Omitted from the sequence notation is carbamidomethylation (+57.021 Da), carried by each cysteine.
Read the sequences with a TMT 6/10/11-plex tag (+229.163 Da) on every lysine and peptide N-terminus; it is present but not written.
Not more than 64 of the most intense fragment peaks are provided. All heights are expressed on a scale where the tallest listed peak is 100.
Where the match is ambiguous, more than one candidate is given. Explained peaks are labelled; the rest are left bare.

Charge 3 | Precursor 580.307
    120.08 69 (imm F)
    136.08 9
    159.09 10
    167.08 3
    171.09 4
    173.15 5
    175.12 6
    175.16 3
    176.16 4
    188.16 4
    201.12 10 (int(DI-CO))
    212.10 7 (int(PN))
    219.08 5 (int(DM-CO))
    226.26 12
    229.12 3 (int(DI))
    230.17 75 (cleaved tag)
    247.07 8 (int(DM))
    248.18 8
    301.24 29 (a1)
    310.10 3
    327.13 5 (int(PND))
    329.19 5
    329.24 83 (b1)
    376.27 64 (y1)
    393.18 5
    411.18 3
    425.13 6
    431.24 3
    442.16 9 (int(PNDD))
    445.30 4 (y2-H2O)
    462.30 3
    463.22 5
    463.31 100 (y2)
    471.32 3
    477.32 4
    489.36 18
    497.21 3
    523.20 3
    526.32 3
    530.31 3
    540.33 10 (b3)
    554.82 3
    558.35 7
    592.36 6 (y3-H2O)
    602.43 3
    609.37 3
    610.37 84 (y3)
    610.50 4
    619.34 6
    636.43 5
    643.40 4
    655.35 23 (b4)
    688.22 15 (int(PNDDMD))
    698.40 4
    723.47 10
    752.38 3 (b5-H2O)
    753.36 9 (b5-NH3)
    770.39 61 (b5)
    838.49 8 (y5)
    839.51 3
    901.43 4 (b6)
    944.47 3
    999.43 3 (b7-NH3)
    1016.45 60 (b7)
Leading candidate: VPNDDMDIFSK
Estimated confidence: near certain, 99%
Not ruled out: none
Modified residues: only the fixed ones | Elemental formula: C71[13C]8H125N15[15N]2O24S | Calculated mass: 1737.9013 Da | Share of listed intensity explained: 80% | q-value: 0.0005 | Protein match: Uncharacterized protein FLJ45252 (Q6ZSR9) | Residues: 135-145 | Species: Homo sapiens | Observed mass: 1737.899 Da

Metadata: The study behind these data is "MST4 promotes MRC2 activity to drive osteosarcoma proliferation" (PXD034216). Species of origin: Homo sapiens. Digestion enzyme: trypsin. Acquisition: HCD on Orbitrap Fusion.